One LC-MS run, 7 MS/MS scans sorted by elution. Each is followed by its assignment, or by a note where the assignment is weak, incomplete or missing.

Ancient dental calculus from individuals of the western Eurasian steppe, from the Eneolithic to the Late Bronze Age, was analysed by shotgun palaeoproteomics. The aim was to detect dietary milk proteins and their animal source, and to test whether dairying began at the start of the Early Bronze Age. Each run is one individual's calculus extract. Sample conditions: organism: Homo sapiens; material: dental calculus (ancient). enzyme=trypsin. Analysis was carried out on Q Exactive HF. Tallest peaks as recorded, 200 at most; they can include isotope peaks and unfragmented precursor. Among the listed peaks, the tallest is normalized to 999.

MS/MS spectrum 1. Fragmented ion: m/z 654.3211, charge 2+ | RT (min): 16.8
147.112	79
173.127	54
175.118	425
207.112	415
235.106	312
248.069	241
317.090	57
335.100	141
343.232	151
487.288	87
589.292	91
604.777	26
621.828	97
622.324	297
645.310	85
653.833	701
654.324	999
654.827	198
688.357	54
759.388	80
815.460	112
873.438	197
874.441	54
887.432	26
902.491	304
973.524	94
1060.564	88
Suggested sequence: C(cam)SSASGTVAGSPVK
Estimated confidence: 0.90
Bonds covered: 7 of 13; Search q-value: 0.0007
Peak identities: 147.11 = y1; 343.23 = y3; 487.29 = y5; 815.46 = y9; 902.49 = y10; 973.52 = y11; 1060.56 = y12; 248.07 = b2; 335.10 = b3; 317.09 = b3-H2O; 645.31 = p-H2O++

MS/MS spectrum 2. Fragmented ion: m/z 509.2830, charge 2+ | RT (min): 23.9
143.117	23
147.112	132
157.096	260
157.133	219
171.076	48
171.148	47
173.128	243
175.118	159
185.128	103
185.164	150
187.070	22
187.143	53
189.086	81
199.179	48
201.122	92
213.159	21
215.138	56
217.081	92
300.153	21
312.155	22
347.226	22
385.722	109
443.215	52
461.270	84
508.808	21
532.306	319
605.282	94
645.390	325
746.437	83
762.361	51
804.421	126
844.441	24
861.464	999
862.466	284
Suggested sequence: GVDTLANTVK
Estimated confidence: 0.99
Bonds covered: 7 of 9; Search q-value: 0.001
Peak identities: 147.11 = y1; 347.23 = y3; 461.27 = y4; 532.31 = y5; 645.39 = y6; 746.44 = y7; 861.46 = y8; 157.10 = b2; 844.44 = y8-NH3; 157.13 = internal-LA-CO; 173.13 = internal-TV-CO; 185.13 = internal-LA; 187.14 = internal-TL-CO; 189.09 = internal-DT-CO; 201.12 = internal-TV; 215.14 = internal-TL; 217.08 = internal-DT; 862.47 = y8 iso1

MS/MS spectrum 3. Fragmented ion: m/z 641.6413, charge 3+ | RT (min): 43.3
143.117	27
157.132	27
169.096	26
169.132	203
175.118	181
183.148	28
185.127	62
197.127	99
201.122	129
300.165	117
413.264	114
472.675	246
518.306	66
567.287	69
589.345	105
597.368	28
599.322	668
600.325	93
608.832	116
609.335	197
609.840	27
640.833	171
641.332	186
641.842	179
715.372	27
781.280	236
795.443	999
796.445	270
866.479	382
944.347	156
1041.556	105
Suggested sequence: M(ox)SDM(ox)LGNYIAPVPAQQR
Estimated confidence: 0.90
Bonds covered: 6 of 16; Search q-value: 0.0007
Peak identities: 175.12 = y1; 599.32 = y5; 300.17 = y5++; 795.44 = y7; 866.48 = y8; 781.28 = b7; 944.35 = b8; 157.13 = internal-IA-CO; 169.10 = internal-AP; 169.13 = internal-PV-CO; 185.13 = internal-IA; 197.13 = internal-PV; 600.33 = y5 iso1; 796.45 = y7 iso1

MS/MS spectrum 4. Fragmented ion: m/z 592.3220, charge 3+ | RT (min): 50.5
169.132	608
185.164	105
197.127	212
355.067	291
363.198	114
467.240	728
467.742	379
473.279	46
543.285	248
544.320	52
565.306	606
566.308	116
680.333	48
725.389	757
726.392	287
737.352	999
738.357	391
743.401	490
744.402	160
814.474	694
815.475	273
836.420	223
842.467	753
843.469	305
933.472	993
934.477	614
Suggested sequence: RTGEVLSVPVGDGYLGR
Estimated confidence: 0.90
Bonds covered: 7 of 16; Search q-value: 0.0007
Peak identities: 565.31 = y5; 680.33 = y6; 737.35 = y7; 836.42 = y8; 933.47 = y9; 467.24 = y9++; 543.29 = b5; 743.40 = b7; 842.47 = b8; 725.39 = b7-H2O; 363.20 = b7-H2O++; 814.47 = a8; 169.13 = internal-VP-CO; 197.13 = internal-VP; 467.74 = y9++ iso1; 566.31 = y5 iso1; 726.39 = b7-H2O iso1; 738.36 = y7 iso1; 744.40 = b7 iso1; 815.48 = a8 iso1; 843.47 = b8 iso1; 934.48 = y9 iso1

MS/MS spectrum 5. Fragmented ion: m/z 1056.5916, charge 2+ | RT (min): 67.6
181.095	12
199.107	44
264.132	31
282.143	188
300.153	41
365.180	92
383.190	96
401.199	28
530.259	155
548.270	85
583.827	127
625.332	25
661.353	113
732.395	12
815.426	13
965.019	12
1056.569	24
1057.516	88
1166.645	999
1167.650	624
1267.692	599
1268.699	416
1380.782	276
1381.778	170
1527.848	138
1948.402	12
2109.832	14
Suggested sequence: AIPTTTFITPPLAQVGLSER
Estimated confidence: 0.60
Peak identities: 1166.65 = y11; 583.83 = y11++; 1267.69 = y12; 1380.78 = y13; 1527.85 = y14; 732.40 = b7; 181.10 = internal-PT-H2O; 199.11 = internal-PT; 282.14 = internal-PTT-H2O; 300.15 = internal-PTT; 401.20 = internal-PTTT; 548.27 = internal-PTTTF; 661.35 = internal-PTTTFI; 1167.65 = y11 iso1; 1268.70 = y12 iso1; 1381.78 = y13 iso1

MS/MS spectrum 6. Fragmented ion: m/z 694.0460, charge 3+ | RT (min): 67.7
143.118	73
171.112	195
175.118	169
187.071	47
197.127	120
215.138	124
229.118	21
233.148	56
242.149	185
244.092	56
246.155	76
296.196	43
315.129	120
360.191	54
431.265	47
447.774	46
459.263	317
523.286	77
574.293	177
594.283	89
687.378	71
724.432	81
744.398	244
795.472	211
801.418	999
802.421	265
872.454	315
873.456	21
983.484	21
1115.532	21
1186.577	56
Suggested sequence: VAALNALAAVADQAGGLDNVAR
Estimated confidence: 0.99
Bonds covered: 14 of 21; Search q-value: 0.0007
Peak identities: 175.12 = y1; 246.16 = y2; 459.26 = y4; 574.29 = y5; 687.38 = y6; 744.40 = y7; 801.42 = y8; 872.45 = y9; 1115.53 = y11; 1186.58 = y12; 171.11 = b2; 242.15 = b3; 724.43 = b8; 795.47 = b9; 983.48 = y10-NH3; 523.29 = b6-NH3; 143.12 = a2; 187.07 = internal-AD; 229.12 = internal-LD; 244.09 = internal-DQ; 315.13 = internal-ADQ; 802.42 = y8 iso1; 873.46 = y9 iso1

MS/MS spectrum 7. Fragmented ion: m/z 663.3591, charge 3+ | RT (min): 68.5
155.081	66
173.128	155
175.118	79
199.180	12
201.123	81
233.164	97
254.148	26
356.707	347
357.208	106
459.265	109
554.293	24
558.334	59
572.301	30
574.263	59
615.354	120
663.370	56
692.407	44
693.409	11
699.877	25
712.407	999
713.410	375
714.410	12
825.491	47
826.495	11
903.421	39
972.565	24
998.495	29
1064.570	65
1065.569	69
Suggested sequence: SLGSSGVWELFIPGVGVGAR
Estimated confidence: 0.90
Bonds covered: 9 of 19; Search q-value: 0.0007
Peak identities: 175.12 = y1; 459.27 = y5; 558.33 = y6; 615.35 = y7; 712.41 = y8; 356.71 = y8++; 825.49 = y9; 972.57 = y10; 201.12 = b2; 903.42 = b9; 998.50 = b10-H2O; 173.13 = a2; 155.08 = internal-PG; 254.15 = internal-PGV; 357.21 = y8++ iso1; 713.41 = y8 iso1; 714.41 = y8 iso2; 826.50 = y9 iso1